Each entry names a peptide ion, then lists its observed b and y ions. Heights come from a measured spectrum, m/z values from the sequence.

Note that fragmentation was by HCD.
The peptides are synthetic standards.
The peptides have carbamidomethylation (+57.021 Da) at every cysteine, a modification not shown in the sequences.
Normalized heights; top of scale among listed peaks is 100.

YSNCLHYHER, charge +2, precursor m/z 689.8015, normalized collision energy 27
[175.119, 17] <y1>
[251.103, 13] <b2>
[304.162, 14] <y2>
[441.220, 67] <y3>
[507.732, 22] <y7 2+>
[564.754, 99] <y8 2+>
[604.284, 83] <y4>
[608.270, 94] <y9 2+>
[741.343, 100] <y5>
[854.427, 39] <y6>
[938.383, 18] <b7>
[1014.457, 40] <y7>
[1128.500, 18] <y8>
[1204.484, 15] <b9>

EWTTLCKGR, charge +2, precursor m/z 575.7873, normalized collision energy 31
[175.119, 16] <y1>
[232.140, 13] <y2>
[316.129, 11] <b2>
[317.179, 2] <y5 2+>
[360.235, 11] <y3>
[367.703, 12] <y6 2+>
[417.177, 2] <b3>
[418.226, 21] <y7 2+>
[511.266, 17] <y8 2+>
[520.266, 48] <y4>
[633.350, 38] <y5>
[734.398, 55] <y6>
[835.445, 100] <y7>
[1021.525, 8] <y8>

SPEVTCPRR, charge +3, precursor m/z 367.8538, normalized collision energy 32
[175.119, 20] <y1>
[185.092, 9] <b2>
[214.640, 2] <y3 2+>
[294.655, 6] <y4 2+>
[314.135, 2] <b3>
[345.179, 22] <y5 2+>
[394.713, 61] <y6 2+>
[428.273, 5] <y3>
[459.235, 100] <y7 2+>
[464.221, 2] <b8 2+>
[507.761, 12] <y8 2+>
[588.303, 3] <y4>
[689.351, 6] <y5>

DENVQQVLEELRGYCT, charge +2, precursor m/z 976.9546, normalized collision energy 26
[245.077, 11] <b2>
[280.096, 54] <y2>
[359.120, 51] <b3>
[458.188, 49] <b4>
[500.181, 10] <y4>
[586.247, 18] <b5>
[656.282, 44] <y5>
[714.305, 28] <b6>
[748.364, 9] <y12 2+>
[769.366, 32] <y6>
[813.374, 56] <b7>
[837.410, 12] <b14 2+>
[898.409, 44] <y7>
[917.425, 18] <b15 2+>
[926.458, 23] <b8>
[1027.451, 60] <y8>
[1055.500, 12] <b9>
[1140.535, 100] <y9>
[1184.543, 10] <b10>
[1239.604, 41] <y10>
[1367.662, 31] <y11>
[1453.728, 6] <b12>
[1495.721, 19] <y12>

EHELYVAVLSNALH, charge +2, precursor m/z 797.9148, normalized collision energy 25
[156.077, 84] <y1>
[267.109, 100] <b2>
[269.161, 19] <y2>
[340.198, 11] <y3>
[396.151, 86] <b3>
[454.241, 24] <y4>
[509.235, 57] <b4>
[541.273, 54] <y5>
[654.357, 35] <y6>
[663.838, 57] <b12 2+>
[672.299, 43] <b5>
[720.380, 11] <b13 2+>
[733.394, 8] <y13 2+>
[753.425, 46] <y7>
[771.367, 70] <b6>
[824.462, 68] <y8>
[842.404, 24] <b7>
[923.531, 54] <y9>
[941.473, 30] <b8>
[1086.594, 38] <y10>
[1199.678, 14] <y11>

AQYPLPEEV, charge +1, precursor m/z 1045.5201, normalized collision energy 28
[200.103, 14] <b2>
[247.129, 3] <y2>
[363.166, 15] <b3>
[460.219, 9] <b4>
[473.224, 100] <y4>
[573.303, 9] <b5>
[586.308, 4] <y5>
[683.361, 44] <y6>
[799.398, 2] <b7>
[846.424, 23] <y7>
[928.441, 3] <b8>

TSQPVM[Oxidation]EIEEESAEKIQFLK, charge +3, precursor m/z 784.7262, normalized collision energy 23
[147.113, 1] <y1>
[189.087, 5] <b2>
[317.146, 6] <b3>
[513.267, 1] <b5>
[661.354, 1] <y11 2+>
[725.875, 2] <y12 2+>
[782.417, 2] <y13 2+>
[846.938, 4] <y14 2+>
[920.456, 5] <y15 2+>
[969.990, 6] <y16 2+>
[1018.516, 100] <y17 2+>
[1082.546, 7] <y18 2+>

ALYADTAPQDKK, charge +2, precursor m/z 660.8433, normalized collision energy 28
[147.113, 6] <y1>
[185.128, 29] <b2>
[275.208, 19] <y2>
[348.192, 35] <b3>
[390.235, 5] <y3>
[394.219, 2] <y7 2+>
[419.229, 9] <b4>
[451.733, 6] <y8 2+>
[487.251, 16] <y9 2+>
[518.293, 2] <y4>
[534.256, 8] <b5>
[568.783, 100] <y10 2+>
[615.346, 61] <y5>
[625.325, 13] <y11 2+>
[635.304, 6] <b6>
[686.383, 22] <y6>
[706.341, 6] <b7>
[787.431, 32] <y7>
[902.458, 52] <y8>
[973.495, 57] <y9>
[1046.479, 2] <b10>
[1136.558, 37] <y10>

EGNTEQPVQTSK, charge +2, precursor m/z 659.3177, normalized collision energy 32
[147.113, 6] <y1>
[187.071, 7] <b2>
[234.145, 10] <y2>
[301.114, 9] <b3>
[330.190, 1] <y6 2+>
[335.193, 20] <y3>
[402.162, 7] <b4>
[463.251, 15] <y4>
[509.264, 1] <y9 2+>
[531.205, 3] <b5>
[562.320, 4] <y5>
[659.372, 100] <y6>
[787.431, 14] <y7>
[855.384, 1] <b8>
[916.473, 21] <y8>
[983.443, 1] <b9>
[1017.521, 13] <y9>
[1131.564, 2] <y10>